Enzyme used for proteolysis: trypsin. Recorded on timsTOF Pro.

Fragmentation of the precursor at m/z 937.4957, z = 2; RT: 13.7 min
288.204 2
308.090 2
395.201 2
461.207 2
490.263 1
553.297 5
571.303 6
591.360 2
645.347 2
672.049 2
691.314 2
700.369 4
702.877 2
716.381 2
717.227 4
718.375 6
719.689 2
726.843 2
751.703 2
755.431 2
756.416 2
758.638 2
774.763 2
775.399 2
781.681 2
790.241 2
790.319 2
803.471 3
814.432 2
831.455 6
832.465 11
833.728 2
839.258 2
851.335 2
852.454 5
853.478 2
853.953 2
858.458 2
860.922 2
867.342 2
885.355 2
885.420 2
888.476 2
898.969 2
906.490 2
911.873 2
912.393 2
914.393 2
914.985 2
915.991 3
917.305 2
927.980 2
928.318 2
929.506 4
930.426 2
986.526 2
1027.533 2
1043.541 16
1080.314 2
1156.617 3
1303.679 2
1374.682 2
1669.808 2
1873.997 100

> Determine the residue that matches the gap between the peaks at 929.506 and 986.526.
A residue mass of 57.021, that of glycine (G), matches the observed gap of 57.020.

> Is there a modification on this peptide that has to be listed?
Yes, it is modified: carbamidomethylation on the N-terminus.

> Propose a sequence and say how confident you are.
[Carbamidomethyl]-LPTTTFIGGPENTLSLR
Reliability: fairly confident

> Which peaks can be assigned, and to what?
  288.204 y2
  832.465 y7
  929.506 y8
  986.526 y9
  1043.541 y10
  1156.617 y11
  1303.679 y12
  702.877 y13++
  852.454 y16++
  571.303 b5
  718.375 b6
  831.455 b7
  888.476 b8
  814.432 y7-H2O
  553.297 b5-H2O
  700.369 b6-H2O
  1873.997 p

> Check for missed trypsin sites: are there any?
No missed sites.